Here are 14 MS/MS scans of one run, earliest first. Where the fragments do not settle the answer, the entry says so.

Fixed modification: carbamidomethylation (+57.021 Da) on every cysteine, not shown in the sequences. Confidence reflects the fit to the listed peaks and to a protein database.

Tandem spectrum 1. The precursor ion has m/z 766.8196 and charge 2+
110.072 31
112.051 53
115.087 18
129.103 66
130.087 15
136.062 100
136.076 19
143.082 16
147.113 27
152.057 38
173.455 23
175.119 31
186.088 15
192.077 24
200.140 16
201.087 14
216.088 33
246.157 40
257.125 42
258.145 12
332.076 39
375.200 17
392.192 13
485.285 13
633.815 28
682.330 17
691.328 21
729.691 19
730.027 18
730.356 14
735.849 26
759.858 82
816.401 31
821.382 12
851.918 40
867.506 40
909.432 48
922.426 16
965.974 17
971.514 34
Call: not identified
Measured neutral mass: 1531.625 Da

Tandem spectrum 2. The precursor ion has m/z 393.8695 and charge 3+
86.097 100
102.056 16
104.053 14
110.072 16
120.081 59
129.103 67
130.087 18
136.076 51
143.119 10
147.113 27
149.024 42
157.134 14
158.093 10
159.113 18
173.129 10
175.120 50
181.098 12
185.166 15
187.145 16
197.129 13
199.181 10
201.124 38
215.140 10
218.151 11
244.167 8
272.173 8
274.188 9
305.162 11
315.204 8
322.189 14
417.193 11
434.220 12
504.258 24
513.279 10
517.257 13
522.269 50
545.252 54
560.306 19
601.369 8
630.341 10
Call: MEQRLAEFR
How sure: moderate
Not ruled out: none close
Measured neutral mass: 1178.587 Da
Ion assignments:
86.097 100 imm L/I
102.056 16 imm E
104.053 14 imm M
110.072 16 unknown
120.081 59 imm F
129.103 67 unknown
130.087 18 unknown
136.076 51 unknown
143.119 10 unknown
147.113 27 unknown
149.024 42 unknown
157.134 14 unknown
158.093 10 y1-NH3
159.113 18 unknown
173.129 10 unknown
175.120 50 y1
181.098 12 unknown
185.166 15 unknown
187.145 16 unknown
197.129 13 unknown
199.181 10 unknown
201.124 38 unknown
215.140 10 unknown
218.151 11 unknown
244.167 8 unknown
272.173 8 unknown
274.188 9 unknown
305.162 11 y2-NH3
315.204 8 unknown
322.189 14 y2
417.193 11 unknown
434.220 12 unknown
504.258 24 y4-H2O
513.279 10 unknown
517.257 13 a4
522.269 50 y4
545.252 54 b4
560.306 19 unknown
601.369 8 unknown
630.341 10 unknown

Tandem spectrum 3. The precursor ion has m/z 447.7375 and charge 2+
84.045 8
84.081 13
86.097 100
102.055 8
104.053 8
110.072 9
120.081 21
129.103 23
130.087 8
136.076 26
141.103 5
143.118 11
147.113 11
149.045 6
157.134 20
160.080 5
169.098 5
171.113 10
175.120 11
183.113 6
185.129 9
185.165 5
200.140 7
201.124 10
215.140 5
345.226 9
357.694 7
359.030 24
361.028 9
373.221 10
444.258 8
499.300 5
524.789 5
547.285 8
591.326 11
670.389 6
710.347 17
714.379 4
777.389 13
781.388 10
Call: LAYEKDR
How sure: very low
Not ruled out: LASDYGLR (very low)
Different peptides fit this precursor.
Measured neutral mass: 893.460 Da
Ion assignments, taking the likeliest candidate:
84.045 8 imm E-H2O
84.081 13 imm K-NH3
86.097 100 imm L/I
102.055 8 imm E
104.053 8 unknown
110.072 9 unknown
120.081 21 unknown
129.103 23 unknown
130.087 8 unknown
136.076 26 imm Y
141.103 5 unknown
143.118 11 unknown
147.113 11 unknown
149.045 6 unknown
157.134 20 a2
160.080 5 unknown
169.098 5 unknown
171.113 10 unknown
175.120 11 y1
183.113 6 unknown
185.129 9 b2
185.165 5 unknown
200.140 7 unknown
201.124 10 unknown
215.140 5 unknown
345.226 9 unknown
357.694 7 unknown
359.030 24 unknown
361.028 9 unknown
373.221 10 unknown
444.258 8 unknown
499.300 5 unknown
524.789 5 unknown
547.285 8 y4
591.326 11 unknown
670.389 6 unknown
710.347 17 y5
714.379 4 unknown
777.389 13 unknown
781.388 10 y6

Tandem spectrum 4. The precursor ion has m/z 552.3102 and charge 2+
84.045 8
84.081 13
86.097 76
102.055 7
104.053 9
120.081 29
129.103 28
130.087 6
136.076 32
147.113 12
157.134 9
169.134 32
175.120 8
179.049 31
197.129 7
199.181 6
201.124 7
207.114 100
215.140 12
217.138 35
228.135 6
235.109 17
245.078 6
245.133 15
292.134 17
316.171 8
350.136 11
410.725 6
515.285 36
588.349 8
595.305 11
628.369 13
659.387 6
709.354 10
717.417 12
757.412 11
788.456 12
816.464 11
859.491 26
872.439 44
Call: LMAAGATVEIK
How sure: high
Not ruled out: none close
PTMs: none
Measured neutral mass: 1102.606 Da
Ion assignments:
84.045 8 imm E-H2O
84.081 13 imm K-NH3
86.097 76 imm L/I
102.055 7 imm E
104.053 9 imm M
120.081 29 unknown
129.103 28 y1-H2O
130.087 6 y1-NH3
136.076 32 unknown
147.113 12 y1
157.134 9 unknown
169.134 32 unknown
175.120 8 unknown
179.049 31 unknown
197.129 7 unknown
199.181 6 unknown
201.124 7 unknown
207.114 100 unknown
215.140 12 unknown
217.138 35 a2
228.135 6 unknown
235.109 17 unknown
245.078 6 unknown
245.133 15 b2
292.134 17 unknown
316.171 8 b3
350.136 11 unknown
410.725 6 unknown
515.285 36 unknown
588.349 8 unknown
595.305 11 unknown
628.369 13 unknown
659.387 6 unknown
709.354 10 unknown
717.417 12 y7
757.412 11 unknown
788.456 12 y8
816.464 11 unknown
859.491 26 y9
872.439 44 unknown

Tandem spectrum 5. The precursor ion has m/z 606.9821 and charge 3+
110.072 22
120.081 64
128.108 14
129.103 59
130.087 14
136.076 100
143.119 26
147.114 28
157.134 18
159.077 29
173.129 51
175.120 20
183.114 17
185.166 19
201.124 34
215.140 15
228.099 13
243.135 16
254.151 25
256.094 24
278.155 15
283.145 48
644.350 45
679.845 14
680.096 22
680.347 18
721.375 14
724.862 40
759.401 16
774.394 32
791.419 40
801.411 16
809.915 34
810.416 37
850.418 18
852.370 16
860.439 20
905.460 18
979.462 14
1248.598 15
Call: GTLHWVSAAHAVDAEVR
How sure: low
Not ruled out: none close
Measured neutral mass: 1817.924 Da
Ion assignments:
110.072 22 imm H
120.081 64 unknown
128.108 14 unknown
129.103 59 unknown
130.087 14 unknown
136.076 100 unknown
143.119 26 unknown
147.114 28 unknown
157.134 18 unknown
159.077 29 b2
173.129 51 unknown
175.120 20 y1
183.114 17 unknown
185.166 19 unknown
201.124 34 unknown
215.140 15 unknown
228.099 13 unknown
243.135 16 unknown
254.151 25 b3-H2O
256.094 24 unknown
278.155 15 unknown
283.145 48 unknown
644.350 45 unknown
679.845 14 unknown
680.096 22 unknown
680.347 18 unknown
721.375 14 unknown
724.862 40 unknown
759.401 16 y7
774.394 32 y14²⁺
791.419 40 unknown
801.411 16 unknown
809.915 34 unknown
810.416 37 unknown
850.418 18 unknown
852.370 16 unknown
860.439 20 unknown
905.460 18 b9-H2O
979.462 14 unknown
1248.598 15 unknown

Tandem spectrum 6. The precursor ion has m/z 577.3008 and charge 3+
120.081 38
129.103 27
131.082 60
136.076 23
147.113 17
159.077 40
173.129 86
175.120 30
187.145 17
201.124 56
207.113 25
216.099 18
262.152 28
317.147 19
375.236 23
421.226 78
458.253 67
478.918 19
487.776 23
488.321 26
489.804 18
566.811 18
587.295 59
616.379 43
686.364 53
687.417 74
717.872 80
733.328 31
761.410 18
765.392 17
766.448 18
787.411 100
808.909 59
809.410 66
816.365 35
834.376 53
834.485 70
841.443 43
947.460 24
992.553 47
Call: ISDNNPHYTPAFLLK
How sure: low
Not ruled out: none close
Measured neutral mass: 1728.881 Da
Ion assignments:
120.081 38 imm F
129.103 27 y1-H2O
131.082 60 unknown
136.076 23 imm Y
147.113 17 y1
159.077 40 unknown
173.129 86 a2
175.120 30 unknown
187.145 17 y3²⁺
201.124 56 b2
207.113 25 unknown
216.099 18 unknown
262.152 28 unknown
317.147 19 unknown
375.236 23 unknown
421.226 78 unknown
458.253 67 unknown
478.918 19 unknown
487.776 23 unknown
488.321 26 unknown
489.804 18 unknown
566.811 18 unknown
587.295 59 unknown
616.379 43 unknown
686.364 53 unknown
687.417 74 unknown
717.872 80 unknown
733.328 31 unknown
761.410 18 unknown
765.392 17 y13²⁺
766.448 18 unknown
787.411 100 unknown
808.909 59 y14²⁺
809.410 66 y14²⁺+i
816.365 35 unknown
834.376 53 unknown
834.485 70 unknown
841.443 43 unknown
947.460 24 unknown
992.553 47 unknown
Further peaks fit a co-eluting peptide: SAGTFAQLISR, charge 2, m/z 575.81; its peaks: b2 159.077 | y1 175.120 | b3 216.099 | y2 262.152 | b4 317.147 | y3 375.236 | y4 488.321 | y5 616.379 | y6 687.417 | y7 834.485 | y9 992.553

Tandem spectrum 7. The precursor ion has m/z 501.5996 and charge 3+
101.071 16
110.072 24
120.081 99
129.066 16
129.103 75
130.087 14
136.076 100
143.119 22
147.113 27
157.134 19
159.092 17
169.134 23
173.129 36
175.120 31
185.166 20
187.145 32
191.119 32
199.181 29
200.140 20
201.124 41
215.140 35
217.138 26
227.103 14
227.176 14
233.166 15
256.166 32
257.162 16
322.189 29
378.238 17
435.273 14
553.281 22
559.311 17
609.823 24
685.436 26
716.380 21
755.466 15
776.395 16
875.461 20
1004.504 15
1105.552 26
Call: unidentified
Measured neutral mass: 1501.777 Da

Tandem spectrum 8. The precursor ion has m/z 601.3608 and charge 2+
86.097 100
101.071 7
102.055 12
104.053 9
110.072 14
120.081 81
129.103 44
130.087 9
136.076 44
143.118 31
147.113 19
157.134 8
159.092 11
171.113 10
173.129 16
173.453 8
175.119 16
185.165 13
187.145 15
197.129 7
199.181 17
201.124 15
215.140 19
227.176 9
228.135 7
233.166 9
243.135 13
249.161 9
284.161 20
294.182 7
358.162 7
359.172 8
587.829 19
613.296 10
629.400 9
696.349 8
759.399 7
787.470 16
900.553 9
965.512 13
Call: TSLLLELKER
How sure: moderate
Not ruled out: none close
Measured neutral mass: 1200.707 Da
Ion assignments:
86.097 100 imm L/I
101.071 7 unknown
102.055 12 imm E
104.053 9 unknown
110.072 14 unknown
120.081 81 unknown
129.103 44 unknown
130.087 9 unknown
136.076 44 unknown
143.118 31 unknown
147.113 19 unknown
157.134 8 unknown
159.092 11 unknown
171.113 10 unknown
173.129 16 unknown
173.453 8 unknown
175.119 16 y1
185.165 13 unknown
187.145 15 unknown
197.129 7 unknown
199.181 17 unknown
201.124 15 unknown
215.140 19 unknown
227.176 9 unknown
228.135 7 unknown
233.166 9 unknown
243.135 13 unknown
249.161 9 unknown
284.161 20 b3-H2O
294.182 7 unknown
358.162 7 unknown
359.172 8 unknown
587.829 19 unknown
613.296 10 unknown
629.400 9 unknown
696.349 8 unknown
759.399 7 unknown
787.470 16 y6
900.553 9 y7
965.512 13 unknown

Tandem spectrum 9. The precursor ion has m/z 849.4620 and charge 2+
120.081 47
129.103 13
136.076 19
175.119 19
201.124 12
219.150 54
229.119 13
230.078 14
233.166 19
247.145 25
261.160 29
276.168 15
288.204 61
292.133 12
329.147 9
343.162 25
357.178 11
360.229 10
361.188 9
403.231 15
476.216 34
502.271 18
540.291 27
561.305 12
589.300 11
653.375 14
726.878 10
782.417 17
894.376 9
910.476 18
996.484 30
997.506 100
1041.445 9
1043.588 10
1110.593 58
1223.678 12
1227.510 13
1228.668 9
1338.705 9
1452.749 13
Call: QDLLNAASNADAIIIR
How sure: low
Not ruled out: none close
Measured neutral mass: 1696.909 Da
Ion assignments:
120.081 47 unknown
129.103 13 unknown
136.076 19 unknown
175.119 19 y1
201.124 12 unknown
219.150 54 unknown
229.119 13 unknown
230.078 14 unknown
233.166 19 unknown
247.145 25 unknown
261.160 29 unknown
276.168 15 unknown
288.204 61 y2
292.133 12 unknown
329.147 9 unknown
343.162 25 unknown
357.178 11 b3
360.229 10 unknown
361.188 9 unknown
403.231 15 unknown
476.216 34 unknown
502.271 18 unknown
540.291 27 unknown
561.305 12 unknown
589.300 11 unknown
653.375 14 unknown
726.878 10 unknown
782.417 17 unknown
894.376 9 unknown
910.476 18 unknown
996.484 30 unknown
997.506 100 unknown
1041.445 9 unknown
1043.588 10 y10
1110.593 58 unknown
1223.678 12 unknown
1227.510 13 unknown
1228.668 9 y12
1338.705 9 unknown
1452.749 13 unknown

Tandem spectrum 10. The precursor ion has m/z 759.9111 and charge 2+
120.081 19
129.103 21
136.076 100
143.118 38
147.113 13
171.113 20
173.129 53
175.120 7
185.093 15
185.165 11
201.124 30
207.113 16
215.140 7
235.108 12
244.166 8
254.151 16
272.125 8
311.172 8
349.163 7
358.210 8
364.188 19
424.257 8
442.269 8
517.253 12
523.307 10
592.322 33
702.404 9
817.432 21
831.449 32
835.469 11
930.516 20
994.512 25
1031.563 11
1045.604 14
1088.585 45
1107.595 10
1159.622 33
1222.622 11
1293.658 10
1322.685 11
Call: TTSPSPLGEITIFR
How sure: low
Not ruled out: none close
Measured neutral mass: 1517.808 Da
Ion assignments:
120.081 19 imm F
129.103 21 unknown
136.076 100 unknown
143.118 38 unknown
147.113 13 unknown
171.113 20 unknown
173.129 53 unknown
175.120 7 y1
185.093 15 b2-H2O
185.165 11 unknown
201.124 30 unknown
207.113 16 unknown
215.140 7 unknown
235.108 12 unknown
244.166 8 unknown
254.151 16 unknown
272.125 8 b3-H2O
311.172 8 unknown
349.163 7 unknown
358.210 8 unknown
364.188 19 unknown
424.257 8 unknown
442.269 8 unknown
517.253 12 unknown
523.307 10 y9²⁺
592.322 33 unknown
702.404 9 unknown
817.432 21 unknown
831.449 32 unknown
835.469 11 y7
930.516 20 unknown
994.512 25 unknown
1031.563 11 unknown
1045.604 14 y9
1088.585 45 unknown
1107.595 10 unknown
1159.622 33 unknown
1222.622 11 unknown
1293.658 10 unknown
1322.685 11 unknown

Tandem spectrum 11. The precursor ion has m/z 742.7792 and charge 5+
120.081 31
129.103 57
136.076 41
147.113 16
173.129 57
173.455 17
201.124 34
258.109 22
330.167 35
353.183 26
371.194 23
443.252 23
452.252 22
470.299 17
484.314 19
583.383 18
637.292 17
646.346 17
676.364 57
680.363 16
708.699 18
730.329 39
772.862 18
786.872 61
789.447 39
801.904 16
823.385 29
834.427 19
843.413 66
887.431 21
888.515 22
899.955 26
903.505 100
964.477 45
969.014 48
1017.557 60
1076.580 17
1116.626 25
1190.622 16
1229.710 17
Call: no peptide assigned
Measured neutral mass: 3708.860 Da

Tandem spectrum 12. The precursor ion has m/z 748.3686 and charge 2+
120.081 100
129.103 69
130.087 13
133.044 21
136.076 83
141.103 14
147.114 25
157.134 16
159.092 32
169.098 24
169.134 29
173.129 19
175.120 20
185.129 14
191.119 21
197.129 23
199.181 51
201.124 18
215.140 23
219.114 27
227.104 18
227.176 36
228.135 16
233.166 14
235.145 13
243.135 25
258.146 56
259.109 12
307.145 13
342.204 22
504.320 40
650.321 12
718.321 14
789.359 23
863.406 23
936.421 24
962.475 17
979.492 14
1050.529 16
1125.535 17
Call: no reliable match
Measured neutral mass: 1494.723 Da

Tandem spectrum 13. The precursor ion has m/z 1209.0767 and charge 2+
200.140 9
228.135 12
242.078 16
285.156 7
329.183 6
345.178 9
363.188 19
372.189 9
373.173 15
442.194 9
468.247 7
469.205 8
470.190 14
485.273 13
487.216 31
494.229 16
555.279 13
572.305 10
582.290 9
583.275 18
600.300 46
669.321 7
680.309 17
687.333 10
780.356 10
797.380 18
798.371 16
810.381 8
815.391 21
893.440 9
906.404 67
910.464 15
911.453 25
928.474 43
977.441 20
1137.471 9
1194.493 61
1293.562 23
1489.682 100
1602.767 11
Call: unidentified
Measured neutral mass: 2416.139 Da

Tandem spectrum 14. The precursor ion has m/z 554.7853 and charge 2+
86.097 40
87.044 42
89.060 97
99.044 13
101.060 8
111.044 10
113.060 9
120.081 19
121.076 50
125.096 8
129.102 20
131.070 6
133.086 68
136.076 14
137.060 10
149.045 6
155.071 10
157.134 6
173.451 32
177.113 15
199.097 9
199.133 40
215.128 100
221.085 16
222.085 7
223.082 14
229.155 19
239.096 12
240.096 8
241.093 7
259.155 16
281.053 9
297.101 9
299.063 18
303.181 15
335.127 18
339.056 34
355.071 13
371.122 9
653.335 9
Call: none found
Measured neutral mass: 1107.556 Da

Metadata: Proteomic stable isotope probing was used to identify active members of mouse cecal microbiota that assimilate carbon from glucose. Cecal microbiota were incubated anaerobically in deoxygenated M9 medium with 100% U-13C glucose, and proteins were analysed by metaproteomics to measure 13C incorporation. Sample conditions: organism: mouse cecal microbiota; treatment: 100% U-13C glucose labelling; medium: deoxygenated M9 medium with 0.3 g/L sodium thioglycolate; setting: anaerobic incubation. Digestion protease: trypsin. How were the spectra acquired? On Orbitrap Fusion Lumos, using HCD.